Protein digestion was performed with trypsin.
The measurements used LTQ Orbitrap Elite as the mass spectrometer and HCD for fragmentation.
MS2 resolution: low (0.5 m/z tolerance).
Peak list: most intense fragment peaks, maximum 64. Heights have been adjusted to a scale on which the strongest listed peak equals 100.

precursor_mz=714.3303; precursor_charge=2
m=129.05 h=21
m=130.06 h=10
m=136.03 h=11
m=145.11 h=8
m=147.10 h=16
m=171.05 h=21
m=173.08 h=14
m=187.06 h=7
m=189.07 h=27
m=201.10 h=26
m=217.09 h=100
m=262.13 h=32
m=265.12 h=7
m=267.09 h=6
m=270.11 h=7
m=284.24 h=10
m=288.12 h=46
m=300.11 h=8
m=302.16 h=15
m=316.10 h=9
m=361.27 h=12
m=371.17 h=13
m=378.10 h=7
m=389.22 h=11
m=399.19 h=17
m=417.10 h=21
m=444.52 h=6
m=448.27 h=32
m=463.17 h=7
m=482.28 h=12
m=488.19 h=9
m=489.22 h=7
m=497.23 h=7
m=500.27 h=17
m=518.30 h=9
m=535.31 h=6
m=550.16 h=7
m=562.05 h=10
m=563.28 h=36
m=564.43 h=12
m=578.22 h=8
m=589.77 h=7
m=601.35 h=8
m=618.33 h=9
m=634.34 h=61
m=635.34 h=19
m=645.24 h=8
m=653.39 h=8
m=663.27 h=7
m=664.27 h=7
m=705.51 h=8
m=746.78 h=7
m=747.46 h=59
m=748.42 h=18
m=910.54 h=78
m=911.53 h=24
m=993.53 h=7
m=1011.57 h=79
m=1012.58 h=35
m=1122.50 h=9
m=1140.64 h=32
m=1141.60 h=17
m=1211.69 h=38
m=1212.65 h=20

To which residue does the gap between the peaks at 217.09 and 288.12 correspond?
The match is alanine (A): gap 71.03, residue mass 71.04.

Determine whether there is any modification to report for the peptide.
No reportable modification.

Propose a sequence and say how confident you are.
TDAETYLADSVDK
P(correct): 0.99

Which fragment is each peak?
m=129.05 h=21 [y1-H2O]
m=130.06 h=10 [?]
m=136.03 h=11 [imm Y]
m=145.11 h=8 [?]
m=147.10 h=16 [y1]
m=171.05 h=21 [?]
m=173.08 h=14 [?]
m=187.06 h=7 [?]
m=189.07 h=27 [a2]
m=201.10 h=26 [?]
m=217.09 h=100 [b2]
m=262.13 h=32 [y2]
m=265.12 h=7 [?]
m=267.09 h=6 [?]
m=270.11 h=7 [b3-H2O]
m=284.24 h=10 [?]
m=288.12 h=46 [b3]
m=300.11 h=8 [?]
m=302.16 h=15 [?]
m=316.10 h=9 [?]
m=361.27 h=12 [y3]
m=371.17 h=13 [?]
m=378.10 h=7 [?]
m=389.22 h=11 [a4]
m=399.19 h=17 [b4-H2O]
m=417.10 h=21 [b4]
m=444.52 h=6 [?]
m=448.27 h=32 [y4]
m=463.17 h=7 [?]
m=482.28 h=12 [?]
m=488.19 h=9 [?]
m=489.22 h=7 [?]
m=497.23 h=7 [y9-H2O^2]
m=500.27 h=17 [b5-H2O]
m=518.30 h=9 [b5]
m=535.31 h=6 [?]
m=550.16 h=7 [?]
m=562.05 h=10 [?]
m=563.28 h=36 [y5]
m=564.43 h=12 [y5 13C]
m=578.22 h=8 [?]
m=589.77 h=7 [?]
m=601.35 h=8 [?]
m=618.33 h=9 [?]
m=634.34 h=61 [y6]
m=635.34 h=19 [y6 13C]
m=645.24 h=8 [?]
m=653.39 h=8 [?]
m=663.27 h=7 [b6-H2O]
m=664.27 h=7 [?]
m=705.51 h=8 [prec-H2O^2]
m=746.78 h=7 [?]
m=747.46 h=59 [y7]
m=748.42 h=18 [y7 13C]
m=910.54 h=78 [y8]
m=911.53 h=24 [y8 13C]
m=993.53 h=7 [y9-H2O]
m=1011.57 h=79 [y9]
m=1012.58 h=35 [y9 13C]
m=1122.50 h=9 [y10-H2O]
m=1140.64 h=32 [y10]
m=1141.60 h=17 [y10 13C]
m=1211.69 h=38 [y11]
m=1212.65 h=20 [y11 13C]

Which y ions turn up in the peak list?
y1, y2, y3, y4, y5, y6, y7, y8, y9, y10 and y11.

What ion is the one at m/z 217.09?
At m/z 217.09: b2, corresponding to the first 2 residues (TD), charge 1+.

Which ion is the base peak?
What appears at m/z 217.09 is b2, namely the first 2 residues (TD), charge 1+.

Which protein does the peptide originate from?
Chaperone protein DnaK (dnaK, F4BZ87, Methanothrix soehngenii), residues 105 to 117.